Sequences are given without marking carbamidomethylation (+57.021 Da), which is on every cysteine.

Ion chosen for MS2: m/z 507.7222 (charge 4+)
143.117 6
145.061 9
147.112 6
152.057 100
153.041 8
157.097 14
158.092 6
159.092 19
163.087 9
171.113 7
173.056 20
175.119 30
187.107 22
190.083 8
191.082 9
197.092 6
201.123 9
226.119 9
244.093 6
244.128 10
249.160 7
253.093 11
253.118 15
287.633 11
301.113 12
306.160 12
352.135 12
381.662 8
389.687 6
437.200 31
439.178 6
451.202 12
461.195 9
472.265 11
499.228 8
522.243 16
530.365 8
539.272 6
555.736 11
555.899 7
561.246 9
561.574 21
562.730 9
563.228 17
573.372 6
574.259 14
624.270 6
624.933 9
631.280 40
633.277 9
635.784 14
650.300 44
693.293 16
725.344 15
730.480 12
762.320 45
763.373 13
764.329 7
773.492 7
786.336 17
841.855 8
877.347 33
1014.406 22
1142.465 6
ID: (+43.01)-IGDQWDKQHDMGHMMR
Assignment confidence: 99%
PTMs: carbamylation on the N-terminus; Chemical formula: C83H126N28O26S3; Theoretical neutral mass: 2026.8560 Da; Mass error: +1.8 ppm; Cleavages seen: 13 of 15; From protein: Fibronectin (FN1, P02751); Species: Homo sapiens; Observed mass: 2026.860 Da; Stretches of unproven order: G2-Q4
Assignments: 175.119 y1 +R, 306.160 y2 +M, 437.200 y3 +M, 574.259 y4 +H, 287.633 y4^2+, 631.280 y5 +G, 762.320 y6 +M, 381.662 y6^2+, 877.347 y7 +D, 439.178 y7^2+, 1014.406 y8 +H, 1142.465 y9 +Q, 635.784 y10^2+ +K, 693.293 y11^2+ +D, 786.336 y12^2+ +W, 157.097 b1 +(+43.01)-I, 158.092 y1-NH3, 562.730 y9-H2O^2+, 563.228 y9-NH3^2+, 841.855 y13-NH3^2+, 145.061 internal GD-CO, 173.056 internal GD, 244.093 internal DQ, 244.128 internal DK, 253.093 internal HD, 301.113 internal GDQ, 159.092 imm(W)

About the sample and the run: Biological source: Homo sapiens. The proteins were cleaved with trypsin. Fragmentation method: HCD.